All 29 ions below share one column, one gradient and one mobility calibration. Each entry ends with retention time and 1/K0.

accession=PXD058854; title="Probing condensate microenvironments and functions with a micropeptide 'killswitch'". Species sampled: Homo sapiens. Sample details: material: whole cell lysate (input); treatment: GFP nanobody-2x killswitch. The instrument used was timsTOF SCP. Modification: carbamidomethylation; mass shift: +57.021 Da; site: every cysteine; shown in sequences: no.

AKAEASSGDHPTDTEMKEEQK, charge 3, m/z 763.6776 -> 1/K0 0.928, RT 11.1 min
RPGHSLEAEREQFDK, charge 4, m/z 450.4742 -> 1/K0 0.766, RT 14.5 min
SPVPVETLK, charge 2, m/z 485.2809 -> 1/K0 0.820, RT 25.1 min
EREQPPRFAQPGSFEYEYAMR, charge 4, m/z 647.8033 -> 1/K0 0.972, RT 35.0 min
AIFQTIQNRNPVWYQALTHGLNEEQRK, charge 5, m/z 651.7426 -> 1/K0 0.872, RT 45.0 min
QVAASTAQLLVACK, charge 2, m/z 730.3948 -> 1/K0 1.008, RT 32.8 min
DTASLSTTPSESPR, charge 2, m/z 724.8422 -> 1/K0 0.981, RT 17.7 min
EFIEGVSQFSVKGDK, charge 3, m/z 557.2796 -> 1/K0 0.851, RT 34.3 min
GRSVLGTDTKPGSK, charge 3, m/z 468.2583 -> 1/K0 0.796, RT 12.1 min
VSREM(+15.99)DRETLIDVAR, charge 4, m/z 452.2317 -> 1/K0 0.768, RT 27.0 min
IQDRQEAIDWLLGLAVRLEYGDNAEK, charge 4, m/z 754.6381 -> 1/K0 0.977, RT 62.6 min
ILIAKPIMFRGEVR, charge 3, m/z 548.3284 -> 1/K0 0.894, RT 35.5 min
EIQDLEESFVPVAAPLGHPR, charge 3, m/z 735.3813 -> 1/K0 1.011, RT 46.3 min
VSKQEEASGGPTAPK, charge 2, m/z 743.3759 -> 1/K0 0.993, RT 11.2 min
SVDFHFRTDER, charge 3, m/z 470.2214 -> 1/K0 0.746, RT 23.8 min
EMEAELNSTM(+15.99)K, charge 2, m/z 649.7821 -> 1/K0 0.931, RT 23.5 min
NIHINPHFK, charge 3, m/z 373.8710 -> 1/K0 0.704, RT 19.6 min
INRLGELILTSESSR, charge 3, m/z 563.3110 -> 1/K0 0.804, RT 37.8 min
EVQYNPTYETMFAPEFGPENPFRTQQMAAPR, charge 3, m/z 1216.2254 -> 1/K0 1.148, RT 51.4 min
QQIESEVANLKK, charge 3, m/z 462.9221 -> 1/K0 0.762, RT 22.2 min
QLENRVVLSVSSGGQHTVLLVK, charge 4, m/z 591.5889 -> 1/K0 0.848, RT 37.6 min
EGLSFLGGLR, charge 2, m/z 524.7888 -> 1/K0 0.845, RT 45.1 min
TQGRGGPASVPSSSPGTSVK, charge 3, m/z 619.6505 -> 1/K0 0.841, RT 15.1 min
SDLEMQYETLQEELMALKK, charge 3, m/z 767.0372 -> 1/K0 0.956, RT 52.7 min
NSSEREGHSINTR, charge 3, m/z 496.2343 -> 1/K0 0.796, RT 10.6 min
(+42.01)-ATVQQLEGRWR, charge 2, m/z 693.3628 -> 1/K0 1.000, RT 36.8 min
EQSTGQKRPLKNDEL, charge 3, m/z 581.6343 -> 1/K0 0.821, RT 13.2 min
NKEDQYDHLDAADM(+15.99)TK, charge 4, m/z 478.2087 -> 1/K0 0.818, RT 20.7 min
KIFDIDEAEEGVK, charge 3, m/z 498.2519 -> 1/K0 0.777, RT 32.2 min